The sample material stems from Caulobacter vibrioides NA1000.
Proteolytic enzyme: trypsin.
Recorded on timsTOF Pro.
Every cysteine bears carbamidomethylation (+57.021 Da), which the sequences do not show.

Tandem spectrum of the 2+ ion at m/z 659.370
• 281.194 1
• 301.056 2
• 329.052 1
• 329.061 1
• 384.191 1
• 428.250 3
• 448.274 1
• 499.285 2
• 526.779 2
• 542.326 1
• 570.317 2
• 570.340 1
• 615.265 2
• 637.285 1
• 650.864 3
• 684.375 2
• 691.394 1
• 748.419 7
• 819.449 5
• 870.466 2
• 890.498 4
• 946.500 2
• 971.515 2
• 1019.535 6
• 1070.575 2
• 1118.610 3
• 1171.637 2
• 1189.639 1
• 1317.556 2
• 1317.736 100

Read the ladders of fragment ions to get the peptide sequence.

Precursor m/z 659.370 at 2+ works out to 1316.725 Da neutral mass.

Beginning at water plus a proton (19.018), read the y ions from the C-terminus:
y(n) 448.274: +429.256 = residues left unassigned
y(n) 691.394: +243.120 = possibly D + K, or G + W, or R + S (order not shown)
y(n) 748.419: +57.025 = G
y(n) 819.449: +71.030 = A
y(n) 890.498: +71.049 = A
y(n) 1019.535: +129.037 = E
y(n) 1118.610: +99.075 = V
y(n) 1189.639: +71.029 = A
Gap between the last y ion and the whole peptide (MH+): 128.09 = K

b ladder, read from the N-terminal end, beginning with a proton (1.007):
b(n) 428.250: +427.243 = residues left unassigned
b(n) 499.285: +71.035 = A
b(n) 570.317: +71.032 = A
b(n) 684.375: +114.058 = tentatively N, or G + G
b(n) 870.466: +186.091 = possibly W, or S + V (order not shown)
b(n) 971.515: +101.049 = T
b(n) 1070.575: +99.060 = V
b(n) 1171.637: +101.062 = T
How far from the last b ion to MH+ minus water? 128.09 = K

Across the two ladders, b 684.375 to the complement of y 691.394: 57.03 = G

What the steps support is KAVEAAGG[186.091]TVTK; they leave the rest open.

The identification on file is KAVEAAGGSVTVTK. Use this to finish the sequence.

SV weighs 186.100, for the gap of 186.091.
The peptide's calculated mass is 1316.730 Da.

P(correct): 99%
Ion assignments: y4 at 448.274; y7 at 691.394; y8 at 748.419; y9 at 819.449; y10 at 890.498; y11 at 1019.535; y12 at 1118.610; y13 at 1189.639; b4 at 428.250; b5 at 499.285; b6 at 570.317; b8 at 684.375; b10 at 870.466; b11 at 971.515; b12 at 1070.575; b13 at 1171.637; b3-H2O at 281.194; a6 at 542.326; prec-NH3++ at 650.864; prec at 1317.736